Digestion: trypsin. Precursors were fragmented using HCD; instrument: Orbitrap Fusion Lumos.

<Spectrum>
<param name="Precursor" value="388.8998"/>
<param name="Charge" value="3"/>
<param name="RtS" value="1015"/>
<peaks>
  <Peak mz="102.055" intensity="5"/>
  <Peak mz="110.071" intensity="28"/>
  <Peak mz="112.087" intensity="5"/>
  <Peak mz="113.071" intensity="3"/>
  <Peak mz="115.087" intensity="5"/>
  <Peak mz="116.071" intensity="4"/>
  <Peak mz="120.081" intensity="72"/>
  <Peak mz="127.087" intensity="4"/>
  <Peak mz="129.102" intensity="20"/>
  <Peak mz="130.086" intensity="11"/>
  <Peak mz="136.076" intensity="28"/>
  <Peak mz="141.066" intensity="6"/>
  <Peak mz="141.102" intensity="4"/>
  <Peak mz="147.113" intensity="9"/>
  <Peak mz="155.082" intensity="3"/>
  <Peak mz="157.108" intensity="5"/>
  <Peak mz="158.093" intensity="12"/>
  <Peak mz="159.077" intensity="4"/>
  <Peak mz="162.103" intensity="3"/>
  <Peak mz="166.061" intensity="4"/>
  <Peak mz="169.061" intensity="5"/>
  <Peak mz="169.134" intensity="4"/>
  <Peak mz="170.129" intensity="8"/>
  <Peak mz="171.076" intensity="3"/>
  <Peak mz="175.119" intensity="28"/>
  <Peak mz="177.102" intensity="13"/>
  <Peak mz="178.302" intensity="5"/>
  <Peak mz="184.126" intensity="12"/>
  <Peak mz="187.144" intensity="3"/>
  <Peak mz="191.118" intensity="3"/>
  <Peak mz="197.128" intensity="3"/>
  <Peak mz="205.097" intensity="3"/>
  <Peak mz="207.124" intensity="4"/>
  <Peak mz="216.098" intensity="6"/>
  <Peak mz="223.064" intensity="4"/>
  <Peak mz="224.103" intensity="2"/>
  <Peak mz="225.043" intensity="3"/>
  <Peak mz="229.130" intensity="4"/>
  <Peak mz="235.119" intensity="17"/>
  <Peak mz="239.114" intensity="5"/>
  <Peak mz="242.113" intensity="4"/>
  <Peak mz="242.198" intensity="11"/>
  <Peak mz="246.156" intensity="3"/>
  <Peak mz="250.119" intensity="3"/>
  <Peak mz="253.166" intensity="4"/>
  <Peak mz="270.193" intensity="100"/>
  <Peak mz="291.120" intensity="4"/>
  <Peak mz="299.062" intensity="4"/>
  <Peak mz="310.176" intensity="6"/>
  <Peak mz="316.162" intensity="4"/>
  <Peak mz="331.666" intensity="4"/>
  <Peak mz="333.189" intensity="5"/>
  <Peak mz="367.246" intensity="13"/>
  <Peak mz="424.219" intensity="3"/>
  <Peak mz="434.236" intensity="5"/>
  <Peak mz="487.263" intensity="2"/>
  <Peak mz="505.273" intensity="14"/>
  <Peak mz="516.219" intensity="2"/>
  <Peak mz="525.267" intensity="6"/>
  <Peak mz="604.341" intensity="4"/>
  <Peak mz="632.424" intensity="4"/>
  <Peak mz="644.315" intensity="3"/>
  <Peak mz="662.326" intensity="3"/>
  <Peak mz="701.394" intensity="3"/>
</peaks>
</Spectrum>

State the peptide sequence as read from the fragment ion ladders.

The precursor at m/z 388.8998 with charge 3+ has a neutral mass of 1163.678 Da.

Here is the y series, read from the C-terminus and starting from water plus a proton (19.018):
y1 175.119: +156.101 = R
y2 246.156: +71.037 = A
y3 333.189: +87.033 = S
y4 434.236: +101.047 = T
y5 505.273: +71.037 = A
y6 604.341: +99.068 = V
y7 701.394: +97.053 = P
Final y -> MH+: 463.29 = unidentified residues

The b ladder begins at 1.007 (a proton) and is read from the N-terminus:
b2 270.193: +269.186 = a gap that fits L/I + R (order open)
b3 367.246: +97.053 = P

The complement of y 701.394 lies 97.05 from b 367.246: P

Combined: [269.186]PPPVATSAR. These steps give only the mass of each gap.

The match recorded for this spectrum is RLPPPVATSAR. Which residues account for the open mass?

The gap of 269.186 is RL, calculated 269.185.
Its calculated mass is 1163.677 Da, and the precursor gives 1163.678.

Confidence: 99%
Peak labels:
* 112.087 = imm. R-NH3
* 127.087 = b2-NH3^2+
* 157.108 = y1-H2O
* 158.093 = y1-NH3
* 175.119 = y1
* 184.126 = b3^2+
* 229.130 = y2-NH3
* 242.198 = a2
* 246.156 = y2
* 253.166 = b2-NH3
* 270.193 = b2
* 316.162 = y3-NH3
* 333.189 = y3
* 367.246 = b3
* 434.236 = y4
* 487.263 = y5-H2O
* 505.273 = y5
* 604.341 = y6
* 701.394 = y7